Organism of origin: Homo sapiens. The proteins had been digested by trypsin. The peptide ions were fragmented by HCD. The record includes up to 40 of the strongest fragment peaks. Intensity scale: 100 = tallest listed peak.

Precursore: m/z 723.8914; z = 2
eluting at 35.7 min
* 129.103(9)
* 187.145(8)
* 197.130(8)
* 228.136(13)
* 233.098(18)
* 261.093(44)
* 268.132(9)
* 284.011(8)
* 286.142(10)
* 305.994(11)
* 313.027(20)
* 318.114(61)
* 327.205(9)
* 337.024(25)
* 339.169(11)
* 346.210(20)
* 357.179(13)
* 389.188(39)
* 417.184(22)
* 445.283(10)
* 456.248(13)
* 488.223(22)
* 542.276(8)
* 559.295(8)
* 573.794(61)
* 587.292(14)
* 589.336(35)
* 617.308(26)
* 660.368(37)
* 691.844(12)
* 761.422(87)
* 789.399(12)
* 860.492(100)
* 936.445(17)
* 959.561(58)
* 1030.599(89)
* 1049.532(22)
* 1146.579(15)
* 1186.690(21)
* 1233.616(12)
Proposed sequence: MEGVAVVTAGSVGAAK, probability 99%
Calculated monoisotopic mass: 1445.7548 Da
Error: +9.3 ppm
Organism: Homo sapiens
Precursor neutral mass: 1445.768 Da
Residues the ladder does not order: M1-E2, G10-S11, G13-K16
Fragment assignments: 346.210 (y(4)), 445.283 (y(5)), 589.336 (y(7)), 660.368 (y(8)), 761.422 (y(9)), 860.492 (y(10)), 959.561 (y(11)), 1030.599 (y(12)), 1186.690 (y(14)), 261.093 (b(2)), 318.114 (b(3)), 417.184 (b(4)), 488.223 (b(5)), 587.292 (b(6)), 129.103 (y(1)-H2O), 233.098 (a(2)), 389.188 (a(4)), 559.295 (a(6)), 228.136 (internal-GVA), 268.132 (internal-EGV-H2O), 286.142 (internal-EGV), 327.205 (internal-GVAV), 357.179 (internal-EGVA)